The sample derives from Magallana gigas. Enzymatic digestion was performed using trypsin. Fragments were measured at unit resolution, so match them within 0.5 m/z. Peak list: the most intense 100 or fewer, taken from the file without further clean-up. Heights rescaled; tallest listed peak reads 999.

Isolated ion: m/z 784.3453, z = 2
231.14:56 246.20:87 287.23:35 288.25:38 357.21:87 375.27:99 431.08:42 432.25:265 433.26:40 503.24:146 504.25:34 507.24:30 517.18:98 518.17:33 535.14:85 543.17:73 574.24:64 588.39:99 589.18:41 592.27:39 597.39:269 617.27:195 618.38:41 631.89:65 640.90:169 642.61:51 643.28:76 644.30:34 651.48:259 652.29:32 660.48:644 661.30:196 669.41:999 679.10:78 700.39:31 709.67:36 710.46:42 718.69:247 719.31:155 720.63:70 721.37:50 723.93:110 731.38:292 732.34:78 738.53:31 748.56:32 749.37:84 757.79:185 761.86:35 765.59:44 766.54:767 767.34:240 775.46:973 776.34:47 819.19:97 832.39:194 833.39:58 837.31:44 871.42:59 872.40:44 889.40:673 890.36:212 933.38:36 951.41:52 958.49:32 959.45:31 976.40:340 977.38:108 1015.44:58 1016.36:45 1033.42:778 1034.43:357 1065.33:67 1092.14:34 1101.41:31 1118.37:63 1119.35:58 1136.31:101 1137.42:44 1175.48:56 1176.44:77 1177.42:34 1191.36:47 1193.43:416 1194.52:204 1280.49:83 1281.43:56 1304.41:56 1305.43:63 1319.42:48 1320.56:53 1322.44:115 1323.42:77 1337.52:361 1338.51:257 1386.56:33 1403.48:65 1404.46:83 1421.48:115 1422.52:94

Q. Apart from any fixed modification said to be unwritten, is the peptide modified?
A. Yes, the peptide carries carbamidomethylation on C5.

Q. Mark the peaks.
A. 246.20 = y2, 432.25 = y4, 503.24 = y5, 617.27 = y6, 731.38 = y7, 832.39 = y8, 889.40 = y9, 976.40 = y10, 1033.42 = y11, 1193.43 = y12, 597.39 = y12^2, 1280.49 = y13, 640.90 = y13^2, 1337.52 = y14, 669.41 = y14^2, 718.69 = y15^2, 231.14 = b2, 535.14 = b5, 592.27 = b6, 837.31 = b9, 951.41 = b10, 1065.33 = b11, 1136.31 = b12, 1322.44 = b14, 1421.48 = b15, 871.42 = y9-H2O, 958.49 = y10-H2O, 1015.44 = y11-H2O, 588.39 = y12-H2O^2, 1320.56 = y14-NH3, 660.48 = y14-H2O^2, 517.18 = b5-H2O, 574.24 = b6-H2O, 819.19 = b9-H2O, 933.38 = b10-H2O, 1118.37 = b12-H2O, 1304.41 = b14-H2O, 1305.43 = b14-NH3, 1403.48 = b15-H2O, 1404.46 = b15-NH3, 507.24 = a5, 357.21 = y3-H2O or b4-H2O, 375.27 = y3 or b4, 775.46 = prec-H2O^2, 433.26 = y4 isotope, 504.25 = y5 isotope, 618.38 = y6 isotope, 732.34 = y7 isotope, 833.39 = y8 isotope, 890.36 = y9 isotope, 977.38 = y10 isotope, 1034.43 = y11 isotope, 1137.42 = b12 isotope, 1194.52 = y12 isotope, 1281.43 = y13 isotope, 1323.42 = b14 isotope, 1338.51 = y14 isotope, 1422.52 = b15 isotope

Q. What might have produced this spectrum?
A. MVGSC[Carbamidomethyl]GSGTNNAGEVK (confidence 99%)